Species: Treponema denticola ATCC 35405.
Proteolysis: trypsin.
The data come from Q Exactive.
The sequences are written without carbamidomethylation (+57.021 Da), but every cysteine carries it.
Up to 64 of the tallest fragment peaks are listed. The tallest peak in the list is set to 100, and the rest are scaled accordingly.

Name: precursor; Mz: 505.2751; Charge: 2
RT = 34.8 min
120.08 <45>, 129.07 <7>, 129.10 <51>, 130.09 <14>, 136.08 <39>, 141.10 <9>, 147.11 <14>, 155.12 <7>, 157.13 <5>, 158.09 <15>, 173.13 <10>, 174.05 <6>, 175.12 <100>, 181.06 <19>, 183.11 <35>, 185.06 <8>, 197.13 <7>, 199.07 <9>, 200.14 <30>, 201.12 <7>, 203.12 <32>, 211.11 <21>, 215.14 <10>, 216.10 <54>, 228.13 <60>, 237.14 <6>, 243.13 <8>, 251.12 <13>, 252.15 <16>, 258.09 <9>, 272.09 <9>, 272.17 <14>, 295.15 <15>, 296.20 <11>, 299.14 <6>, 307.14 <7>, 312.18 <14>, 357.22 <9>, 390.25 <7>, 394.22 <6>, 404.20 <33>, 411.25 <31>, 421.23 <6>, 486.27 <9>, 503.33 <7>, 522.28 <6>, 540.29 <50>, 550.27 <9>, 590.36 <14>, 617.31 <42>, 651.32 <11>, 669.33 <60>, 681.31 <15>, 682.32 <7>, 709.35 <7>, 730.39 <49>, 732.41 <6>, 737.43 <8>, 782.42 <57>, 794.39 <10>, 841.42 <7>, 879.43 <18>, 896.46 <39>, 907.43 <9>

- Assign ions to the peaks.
  175.12 (y1 +R) | 312.18 (y2 +H) | 411.25 (y3 +V) | 540.29 (y4 +E) | 669.33 (y5 +E) | 782.42 (y6 +L) | 896.46 (y7 +N) | 228.13 (b2 +IN) | 158.09 (y1-NH3) | 295.15 (y2-NH3) | 394.22 (y3-NH3) | 522.28 (y4-H2O) | 651.32 (y5-H2O) | 879.43 (y7-NH3) | 211.11 (b2-NH3) | 200.14 (a2) | 215.14 (int LE-CO) | 237.14 (int VH) | 243.13 (int LE)

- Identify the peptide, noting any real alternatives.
  INLEEVHR
Reliability: 99%

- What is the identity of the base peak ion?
  The peak at m/z 175.12 comes from y1, that is, the last residue (R), charge 1+.